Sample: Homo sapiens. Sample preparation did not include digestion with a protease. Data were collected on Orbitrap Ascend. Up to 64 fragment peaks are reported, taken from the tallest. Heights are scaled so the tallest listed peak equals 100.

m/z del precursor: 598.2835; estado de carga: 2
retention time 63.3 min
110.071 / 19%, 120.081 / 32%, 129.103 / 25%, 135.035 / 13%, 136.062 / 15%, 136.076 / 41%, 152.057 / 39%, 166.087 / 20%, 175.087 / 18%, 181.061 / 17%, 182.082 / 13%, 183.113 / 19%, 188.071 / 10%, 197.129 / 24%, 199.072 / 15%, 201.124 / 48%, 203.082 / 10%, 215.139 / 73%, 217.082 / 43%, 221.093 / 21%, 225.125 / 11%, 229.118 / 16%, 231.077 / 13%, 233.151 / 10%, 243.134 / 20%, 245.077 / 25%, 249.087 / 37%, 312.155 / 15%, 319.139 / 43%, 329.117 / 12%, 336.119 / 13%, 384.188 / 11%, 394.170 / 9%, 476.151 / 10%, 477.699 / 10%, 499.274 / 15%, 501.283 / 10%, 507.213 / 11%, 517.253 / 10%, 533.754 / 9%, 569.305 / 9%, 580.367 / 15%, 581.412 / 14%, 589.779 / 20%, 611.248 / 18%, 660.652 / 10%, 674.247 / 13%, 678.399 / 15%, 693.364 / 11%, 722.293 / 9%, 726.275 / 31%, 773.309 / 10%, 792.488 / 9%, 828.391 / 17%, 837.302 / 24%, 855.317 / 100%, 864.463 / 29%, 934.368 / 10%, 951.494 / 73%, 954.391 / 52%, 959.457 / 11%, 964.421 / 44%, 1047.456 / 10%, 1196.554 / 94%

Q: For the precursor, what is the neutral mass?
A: Applying (m/z − 1.00728) × 2 yields 1194.552 Da.

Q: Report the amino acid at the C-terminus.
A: Phenylalanine, F.

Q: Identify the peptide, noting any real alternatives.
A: DESGEIRATAF
Reliability: 0.95

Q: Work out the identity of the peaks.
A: 120.081 -> F immonium, 166.087 -> y1, 217.082 -> a2, 245.077 -> b2, 589.779 -> p-NH3^2, 678.399 -> y6, 864.463 -> y8, 951.494 -> y9, 959.457 -> b9
Likely interfering peptide: ELVEDYEHY/2 at m/z 598.76, with 182.082 -> y1, 243.134 -> b2, 611.248 -> y4, 726.275 -> y5, 855.317 -> y6, 954.391 -> y7